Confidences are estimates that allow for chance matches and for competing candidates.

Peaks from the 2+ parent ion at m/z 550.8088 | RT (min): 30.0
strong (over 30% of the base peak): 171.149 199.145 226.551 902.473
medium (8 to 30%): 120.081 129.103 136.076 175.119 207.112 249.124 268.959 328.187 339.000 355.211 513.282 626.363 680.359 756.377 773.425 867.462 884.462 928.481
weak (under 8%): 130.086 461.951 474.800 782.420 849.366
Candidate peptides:
1. VVEFLSAHAK - high
Molecular formula: C51H81N13O14
Theoretical neutral mass: 1099.6026 Da
Share of listed intensity explained: 59%
Order taken from the database: S6-A7, H8-K10
Fragment assignments:
355.211 y3
513.282 y5
626.363 y6
773.425 y7
902.473 y8
199.145 b2
328.187 b3
129.103 y1-18
130.086 y1-17
884.462 y8-18
171.149 a2
120.081 F immonium

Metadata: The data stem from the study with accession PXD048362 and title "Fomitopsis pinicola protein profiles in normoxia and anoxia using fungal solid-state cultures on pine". organism=Fomitopsis pinicola. Enzyme used for proteolysis: trypsin. Analysis was carried out on Orbitrap Exploris 480.